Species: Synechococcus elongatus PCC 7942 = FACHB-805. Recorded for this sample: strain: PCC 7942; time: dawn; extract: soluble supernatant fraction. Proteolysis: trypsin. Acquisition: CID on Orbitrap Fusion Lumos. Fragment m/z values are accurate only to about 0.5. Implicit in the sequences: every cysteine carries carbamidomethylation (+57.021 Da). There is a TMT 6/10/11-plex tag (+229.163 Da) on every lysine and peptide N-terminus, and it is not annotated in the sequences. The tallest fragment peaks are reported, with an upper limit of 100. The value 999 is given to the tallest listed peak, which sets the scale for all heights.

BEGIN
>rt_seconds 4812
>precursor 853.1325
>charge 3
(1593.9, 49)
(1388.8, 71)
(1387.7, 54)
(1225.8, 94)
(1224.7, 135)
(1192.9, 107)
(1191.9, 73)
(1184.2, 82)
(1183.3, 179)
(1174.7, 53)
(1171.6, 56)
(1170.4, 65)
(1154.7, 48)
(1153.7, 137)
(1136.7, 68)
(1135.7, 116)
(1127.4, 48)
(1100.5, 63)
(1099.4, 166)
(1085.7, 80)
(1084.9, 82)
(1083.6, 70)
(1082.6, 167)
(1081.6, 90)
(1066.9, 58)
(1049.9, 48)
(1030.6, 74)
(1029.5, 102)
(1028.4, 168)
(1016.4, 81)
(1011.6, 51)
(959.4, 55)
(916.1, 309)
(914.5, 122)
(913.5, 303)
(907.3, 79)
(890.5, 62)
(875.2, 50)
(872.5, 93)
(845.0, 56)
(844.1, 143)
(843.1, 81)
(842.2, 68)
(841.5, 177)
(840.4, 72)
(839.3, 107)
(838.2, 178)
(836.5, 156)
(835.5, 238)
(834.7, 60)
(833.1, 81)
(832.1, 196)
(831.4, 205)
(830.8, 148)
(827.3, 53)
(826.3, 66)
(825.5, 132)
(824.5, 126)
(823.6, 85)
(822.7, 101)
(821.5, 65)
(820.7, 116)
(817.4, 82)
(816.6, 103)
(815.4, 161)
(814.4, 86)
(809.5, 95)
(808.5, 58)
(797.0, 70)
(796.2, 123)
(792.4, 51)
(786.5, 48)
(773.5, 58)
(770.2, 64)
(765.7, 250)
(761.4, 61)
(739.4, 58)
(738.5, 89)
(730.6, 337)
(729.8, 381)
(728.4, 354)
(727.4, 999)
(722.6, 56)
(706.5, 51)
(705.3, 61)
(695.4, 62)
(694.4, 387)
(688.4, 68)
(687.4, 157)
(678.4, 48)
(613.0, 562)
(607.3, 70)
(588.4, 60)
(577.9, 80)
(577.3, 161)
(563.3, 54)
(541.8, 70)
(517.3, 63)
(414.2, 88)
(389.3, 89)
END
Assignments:
- 389.3: y3
- 517.3: y4
- 727.4: y6
- 913.5: y8
- 1028.4: y9
- 1099.4: y10
- 738.5: y14++
- 588.4: b4
- 687.4: b5
- 815.4: b6
- 872.5: b7
- 1082.6: b9
- 1153.7: b10
- 1224.7: b11
- 613.0: b11++
- 1387.7: b12
- 694.4: b12++
- 729.8: b13++
- 765.7: b14++
- 916.1: b17++
- 1081.6: y10-H2O
- 1183.3: b22-H2O++
- 1135.7: b21++ or b10-H2O
- 688.4: b5 13C
- 728.4: y6 13C
- 816.6: b6 13C
- 914.5: y8 13C
- 1029.5: y9 13C
- 1083.6: b9 13C
- 1100.5: y10 13C
- 1154.7: b10 13C
- 1225.8: b11 13C
Interpretation: SLGTVQGPIAAYAADGEPLQTLR
Confidence: 99%
PTMs: only the fixed ones | Mass error: +0.2 ppm | Cleavages seen: 14 of 22 | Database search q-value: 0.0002 | Neutral mass: 2556.376 Da